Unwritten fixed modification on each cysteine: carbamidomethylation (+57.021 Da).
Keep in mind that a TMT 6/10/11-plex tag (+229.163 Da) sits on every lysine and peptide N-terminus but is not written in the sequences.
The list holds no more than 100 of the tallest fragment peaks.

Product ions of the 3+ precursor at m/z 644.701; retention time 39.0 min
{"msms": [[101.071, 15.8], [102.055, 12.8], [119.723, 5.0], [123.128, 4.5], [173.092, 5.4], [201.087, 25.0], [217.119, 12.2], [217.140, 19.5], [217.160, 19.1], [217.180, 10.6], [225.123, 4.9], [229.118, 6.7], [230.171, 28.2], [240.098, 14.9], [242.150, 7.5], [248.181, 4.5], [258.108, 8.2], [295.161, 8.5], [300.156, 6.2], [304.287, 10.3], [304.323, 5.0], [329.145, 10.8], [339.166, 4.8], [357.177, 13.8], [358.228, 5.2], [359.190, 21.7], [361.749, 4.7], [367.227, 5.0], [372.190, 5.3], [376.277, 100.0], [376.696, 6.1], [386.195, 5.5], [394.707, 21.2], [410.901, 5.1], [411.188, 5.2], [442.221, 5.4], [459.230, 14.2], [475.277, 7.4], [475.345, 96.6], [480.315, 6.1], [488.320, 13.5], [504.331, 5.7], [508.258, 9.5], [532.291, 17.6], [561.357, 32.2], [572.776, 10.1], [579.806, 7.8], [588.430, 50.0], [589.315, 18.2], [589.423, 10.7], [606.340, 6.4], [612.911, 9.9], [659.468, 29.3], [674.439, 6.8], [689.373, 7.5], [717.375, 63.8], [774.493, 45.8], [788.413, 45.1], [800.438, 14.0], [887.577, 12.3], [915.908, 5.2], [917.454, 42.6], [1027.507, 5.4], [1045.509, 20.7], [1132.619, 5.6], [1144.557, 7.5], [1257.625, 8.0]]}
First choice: ASSGGQAEQLDALVK (confidence 0.99)
Share of listed intensity explained: 65%
Bond coverage: 12 of 14
From protein: Glutaredoxin-related protein 5, mitochondrial (Glrx5, D4ADD7)
Measured neutral mass: 1931.081 Da
Termini: one end was not made by the enzyme
Peak identities: 376.277 -> y1, 475.345 -> y2, 588.430 -> y3, 659.468 -> y4, 774.493 -> y5, 887.577 -> y6, 475.277 -> b3, 532.291 -> b4, 589.315 -> b5, 717.375 -> b6, 788.413 -> b7, 917.454 -> b8, 1045.509 -> b9, 1027.507 -> b9-H2O, 173.092 -> int(AE-CO), 201.087 -> int(AE), 229.118 -> int(LD), 240.098 -> int(EQ-H2O), 242.150 -> int(QL), 258.108 -> int(EQ), 300.156 -> int(LDA), 329.145 -> int(QAE), 357.177 -> int(QLD), 101.071 -> immonium Q, 102.055 -> immonium E, 230.171 -> cleaved tag

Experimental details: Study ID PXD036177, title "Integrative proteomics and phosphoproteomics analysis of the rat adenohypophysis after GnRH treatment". Source organism: Rattus norvegicus. Sample details: material: adenohypophysis; multiplexed conditions: negative control and GnRH (gonadorelin) treated. Proteins were cut into peptides with trypsin. Acquisition details: instrument Q Exactive HF, fragmentation HCD.